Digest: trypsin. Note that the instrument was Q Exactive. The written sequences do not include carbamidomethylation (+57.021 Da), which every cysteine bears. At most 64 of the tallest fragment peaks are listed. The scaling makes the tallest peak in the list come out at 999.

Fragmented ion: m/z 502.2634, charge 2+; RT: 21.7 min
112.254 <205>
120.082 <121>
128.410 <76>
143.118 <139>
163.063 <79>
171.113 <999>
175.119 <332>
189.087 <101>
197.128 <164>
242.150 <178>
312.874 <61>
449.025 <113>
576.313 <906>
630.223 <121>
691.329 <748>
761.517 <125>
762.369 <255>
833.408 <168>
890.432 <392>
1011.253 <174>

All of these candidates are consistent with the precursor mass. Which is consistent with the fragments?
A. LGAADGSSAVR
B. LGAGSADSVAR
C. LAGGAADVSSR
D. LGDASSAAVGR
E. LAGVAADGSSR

A fits best. Matched fragment ions of the b and y series: 8 for A, 6 for B, 4 for C, 4 for D and 4 for E.

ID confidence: 0.99
Ion assignments:
175.119  y1
576.313  y6
691.329  y7
762.369  y8
833.408  y9
890.432  y10
171.113  b2
242.150  b3
143.118  a2